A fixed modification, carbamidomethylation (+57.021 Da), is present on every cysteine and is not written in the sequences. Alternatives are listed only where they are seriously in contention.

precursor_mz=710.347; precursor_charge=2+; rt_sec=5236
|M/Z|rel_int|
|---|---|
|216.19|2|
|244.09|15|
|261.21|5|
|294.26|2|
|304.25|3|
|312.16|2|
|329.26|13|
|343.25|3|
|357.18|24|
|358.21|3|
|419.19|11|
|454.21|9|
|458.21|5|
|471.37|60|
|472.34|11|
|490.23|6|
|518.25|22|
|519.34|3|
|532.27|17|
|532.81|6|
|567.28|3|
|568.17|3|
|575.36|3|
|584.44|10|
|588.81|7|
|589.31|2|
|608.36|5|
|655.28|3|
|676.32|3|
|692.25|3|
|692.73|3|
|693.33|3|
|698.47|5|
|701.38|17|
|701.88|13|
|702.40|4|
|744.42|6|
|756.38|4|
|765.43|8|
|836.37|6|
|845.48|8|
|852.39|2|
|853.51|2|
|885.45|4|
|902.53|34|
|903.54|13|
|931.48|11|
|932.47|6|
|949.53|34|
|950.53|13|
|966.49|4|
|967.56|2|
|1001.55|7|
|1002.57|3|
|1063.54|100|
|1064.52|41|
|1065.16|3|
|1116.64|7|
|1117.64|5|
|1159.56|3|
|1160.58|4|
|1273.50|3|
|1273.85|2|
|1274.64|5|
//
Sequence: N[Deamidated]GALPNSPTLCFK - 85% or N[Deamidated]GALNPSPTLCFK - 10%
Two adjacent residues could be the other way round.
Mods: deamidation on N1 | Formula: C62H98N16O20S | Theoretical neutral mass: 1418.6864 Da | Explained intensity: 48% | Cleavages seen: 7 of 12 | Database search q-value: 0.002 | From protein: ShKT domain-containing protein (AB1Y20_020673, A0AB34JXV7) | Residues: 208-220 | Organism: Prymnesium parvum | Residues the ladder does not order: N1-A3, P5-N6, P8-T9, L10-C11
Annotated peaks for the leading candidate: a3 at 216.19 | b3 at 244.09 | y2 at 294.26 | a4 at 329.26 | b4 at 357.18 | b4 iso1 at 358.21 | y3 or b5 at 454.21 | y9^2 at 532.27 | y4 at 567.28 | y10^2 at 588.81 | b7 at 655.28 | prec-18^2 at 701.38 | y6 at 765.43 | b9-17 at 836.37 | y7 at 852.39 | b10-17 or y8-17 at 949.53 | y9 at 1063.54 | y9 iso1 at 1064.52 | y10-17 at 1159.56 | b12 at 1273.50

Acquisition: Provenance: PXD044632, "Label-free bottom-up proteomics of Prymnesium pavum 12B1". The sample comes from Prymnesium parvum. Sample conditions: strain: 12B1; material: lyophilized cell pellet; extract: tryptic peptides (urea/SDS lysate). Proteolytic enzyme: trypsin. Note that the data were acquired on Orbitrap Fusion with CID fragmentation. Expect fragment mass errors of up to 0.5 m/z.